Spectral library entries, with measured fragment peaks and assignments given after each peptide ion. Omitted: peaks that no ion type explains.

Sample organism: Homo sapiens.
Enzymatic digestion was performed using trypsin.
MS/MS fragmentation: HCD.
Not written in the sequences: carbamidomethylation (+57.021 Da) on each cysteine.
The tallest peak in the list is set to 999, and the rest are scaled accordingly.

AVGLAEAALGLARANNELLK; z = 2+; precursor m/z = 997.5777
[
peak(143.118, 125) <a(2)>
peak(147.113, 193) <y(1)>
peak(171.113, 137) <b(2)>
peak(228.135, 315) <b(3)>
peak(242.149, 72) <internal GLA>
peak(260.197, 366) <y(2)>
peak(313.189, 75) <internal AALG>
peak(373.280, 167) <y(3)>
peak(412.256, 166) <b(5)>
peak(541.300, 77) <b(6)>
peak(612.337, 240) <b(7)>
peak(616.368, 78) <y(5)>
peak(683.377, 291) <b(8)>
peak(727.425, 150) <y(14)^2+>
peak(730.412, 65) <y(6)>
peak(796.455, 230) <b(9)>
peak(802.926, 126) <b(17)-17^2+>
peak(811.436, 274) <b(17)^2+>
peak(827.463, 164) <y(16)^2+>
peak(853.487, 126) <b(10)>
peak(884.013, 69) <y(17)^2+>
peak(912.520, 433) <y(18)^2+>
peak(957.542, 138) <y(8)>
peak(988.563, 135) <precursor-18^2+>
peak(989.063, 315) <precursor-17^2+>
peak(1028.588, 245) <y(9)>
peak(1141.672, 155) <y(10)>
peak(1193.698, 164) <b(13)>
peak(1198.690, 999) <y(11)>
peak(1264.726, 75) <b(14)>
peak(1311.775, 536) <y(12)>
peak(1365.778, 75) <y(13)-17>
peak(1382.814, 544) <y(13)>
peak(1453.853, 356) <y(14)>
peak(1565.875, 66) <y(15)-17>
peak(1582.902, 335) <y(15)>
peak(1621.860, 377) <b(17)>
peak(1653.950, 357) <y(16)>
peak(1734.961, 368) <b(18)>
peak(1848.035, 175) <b(19)>
]
Confidence: 99%